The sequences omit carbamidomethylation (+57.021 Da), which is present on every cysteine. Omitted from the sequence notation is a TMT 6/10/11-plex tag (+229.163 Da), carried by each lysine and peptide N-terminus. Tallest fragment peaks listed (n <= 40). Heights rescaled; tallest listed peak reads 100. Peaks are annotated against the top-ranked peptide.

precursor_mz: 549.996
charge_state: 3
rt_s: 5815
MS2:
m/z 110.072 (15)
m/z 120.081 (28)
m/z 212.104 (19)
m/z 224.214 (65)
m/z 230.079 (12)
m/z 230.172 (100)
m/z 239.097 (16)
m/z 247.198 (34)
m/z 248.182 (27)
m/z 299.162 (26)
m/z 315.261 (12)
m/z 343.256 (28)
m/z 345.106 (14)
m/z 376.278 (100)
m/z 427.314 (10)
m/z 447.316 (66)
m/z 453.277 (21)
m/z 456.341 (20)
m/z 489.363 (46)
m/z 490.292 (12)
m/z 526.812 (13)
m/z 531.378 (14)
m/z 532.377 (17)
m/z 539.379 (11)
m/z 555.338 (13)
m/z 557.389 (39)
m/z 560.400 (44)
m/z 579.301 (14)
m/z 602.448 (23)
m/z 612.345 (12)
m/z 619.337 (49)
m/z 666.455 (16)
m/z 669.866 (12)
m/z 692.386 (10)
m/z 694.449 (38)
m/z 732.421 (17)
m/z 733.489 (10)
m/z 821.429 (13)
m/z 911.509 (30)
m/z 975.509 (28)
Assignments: 376.278 is y1 +K, 447.316 is y2 +A, 560.400 is y3 +L, 343.256 is b1 +I, 490.292 is b2 +M[+15.9949], 619.337 is b3 +E, 732.421 is b4 +L, 975.509 is b6 +QD, 555.338 is b3-CH4SO, 911.509 is b6-CH4SO, 315.261 is a1, 230.172 is intact tag
Top candidate: IM[+15.9949]ELQDILAK [99%]
Mods: oxidation on M2 | Explained intensity: 46% | Bond coverage: 8 of 9 | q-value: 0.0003 | Protein's organism: Homo sapiens

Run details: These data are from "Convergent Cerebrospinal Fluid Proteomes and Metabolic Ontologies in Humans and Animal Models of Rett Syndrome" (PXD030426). The study's record names Homo sapiens and Rattus norvegicus. Proteins were digested with trypsin. Which instrument and fragmentation? Orbitrap Fusion Lumos and HCD.